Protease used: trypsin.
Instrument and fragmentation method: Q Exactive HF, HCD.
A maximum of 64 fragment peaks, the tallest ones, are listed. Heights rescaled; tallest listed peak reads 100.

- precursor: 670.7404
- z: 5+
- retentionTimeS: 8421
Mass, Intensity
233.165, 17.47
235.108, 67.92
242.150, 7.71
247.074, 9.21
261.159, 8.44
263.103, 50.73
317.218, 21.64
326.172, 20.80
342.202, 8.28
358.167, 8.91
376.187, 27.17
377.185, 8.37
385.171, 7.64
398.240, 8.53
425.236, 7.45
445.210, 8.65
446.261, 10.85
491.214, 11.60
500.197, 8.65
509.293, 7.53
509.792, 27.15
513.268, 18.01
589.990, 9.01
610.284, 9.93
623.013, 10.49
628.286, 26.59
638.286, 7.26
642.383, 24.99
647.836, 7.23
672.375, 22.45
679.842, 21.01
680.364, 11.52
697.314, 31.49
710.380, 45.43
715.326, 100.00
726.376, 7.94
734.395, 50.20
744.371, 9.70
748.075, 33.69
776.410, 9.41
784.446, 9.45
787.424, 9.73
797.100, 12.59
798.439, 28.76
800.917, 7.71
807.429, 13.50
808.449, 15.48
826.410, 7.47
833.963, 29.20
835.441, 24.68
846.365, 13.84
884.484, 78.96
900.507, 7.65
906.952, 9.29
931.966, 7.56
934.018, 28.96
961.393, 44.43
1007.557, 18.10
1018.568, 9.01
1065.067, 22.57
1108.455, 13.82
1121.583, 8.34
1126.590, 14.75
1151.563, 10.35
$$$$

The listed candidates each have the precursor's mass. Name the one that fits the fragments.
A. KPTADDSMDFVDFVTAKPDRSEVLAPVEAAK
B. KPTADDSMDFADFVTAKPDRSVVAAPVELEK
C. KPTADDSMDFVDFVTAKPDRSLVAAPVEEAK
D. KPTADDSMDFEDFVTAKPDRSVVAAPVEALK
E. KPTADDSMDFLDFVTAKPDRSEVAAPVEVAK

It's E: KPTADDSMDFLDFVTAKPDRSEVAAPVEVAK. Matching the b and y ions to the spectrum gives 11 for A, 11 for B, 11 for C, 11 for D and 24 for E.

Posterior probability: 0.99
Peak annotations: 233.165 int(FL-CO), 235.108 int(DF-CO), 242.150 int(VAA), 247.074 int(MD), 261.159 int(FL), 263.103 int(DF), 317.218 y3, 326.172 int(PVE), 358.167 b7²⁺, 376.187 int(DFL), 385.171 int(PTAD), 398.240 b4, 425.236 int(PVEV), 446.261 y4, 491.214 int(DFLD), 500.197 int(PTADD), 513.268 b5, 589.990 y17³⁺, 610.284 b6-H2O, 623.013 y18³⁺, 628.286 b6, 642.383 y6, 697.314 b7-H2O, 710.380 y20³⁺, 715.326 b7, 734.395 y14²⁺, 748.075 y21³⁺, 797.100 y22³⁺, 798.439 y15²⁺, 833.963 y16²⁺, 835.441 y23³⁺, 846.365 b8, 884.484 y17²⁺, 934.018 y18²⁺, 961.393 b9, 1007.557 y19²⁺, 1065.067 y20²⁺, 1108.455 b10